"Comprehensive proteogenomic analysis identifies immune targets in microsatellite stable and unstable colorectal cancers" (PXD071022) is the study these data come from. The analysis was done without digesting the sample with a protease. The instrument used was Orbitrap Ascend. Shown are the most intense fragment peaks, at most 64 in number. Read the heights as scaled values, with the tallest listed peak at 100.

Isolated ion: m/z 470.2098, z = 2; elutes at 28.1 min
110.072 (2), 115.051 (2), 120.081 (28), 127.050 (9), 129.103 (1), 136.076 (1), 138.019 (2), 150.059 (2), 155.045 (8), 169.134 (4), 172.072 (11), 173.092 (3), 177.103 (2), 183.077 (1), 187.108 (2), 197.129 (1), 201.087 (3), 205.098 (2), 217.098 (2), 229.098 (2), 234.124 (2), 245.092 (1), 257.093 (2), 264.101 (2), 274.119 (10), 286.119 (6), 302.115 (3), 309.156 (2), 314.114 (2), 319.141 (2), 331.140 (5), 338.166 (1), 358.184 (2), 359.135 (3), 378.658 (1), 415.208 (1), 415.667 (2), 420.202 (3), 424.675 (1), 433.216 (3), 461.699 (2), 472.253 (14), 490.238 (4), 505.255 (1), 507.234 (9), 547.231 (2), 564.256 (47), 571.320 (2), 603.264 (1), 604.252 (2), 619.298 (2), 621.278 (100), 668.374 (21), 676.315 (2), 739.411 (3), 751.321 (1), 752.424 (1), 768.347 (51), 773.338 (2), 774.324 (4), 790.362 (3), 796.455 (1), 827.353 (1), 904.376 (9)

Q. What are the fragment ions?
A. internal GG at 115.051, imm F at 120.081, y1 at 150.059, b2-NH3 at 155.045, b2 at 172.072, internal FG-CO at 177.103, internal FG at 205.098, y2 at 264.101, y5-NH3++ at 274.119, b3-NH3 at 302.115, b3 at 319.141, internal SRN at 358.184, b4-NH3 at 359.135, internal GSRN at 415.208, y3 at 420.202, p-NH3++ at 461.699, y4 at 507.234, y5-NH3 at 547.231, y5 at 564.256, y6-H2O at 603.264, y6-NH3 at 604.252, y6 at 621.278, b7 at 676.315, y7-NH3 at 751.321, y7 at 768.347, b8-NH3 at 773.338, b8 at 790.362

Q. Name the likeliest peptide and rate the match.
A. GNFGGSRNM
Estimated probability: 99%
Could also be: none in contention
Likely interfering peptide: EAAPVPREA (2+, m/z 470.25): b2 at 201.087, y4 at 472.253, y5 at 571.320, y6 at 668.374, y7 at 739.411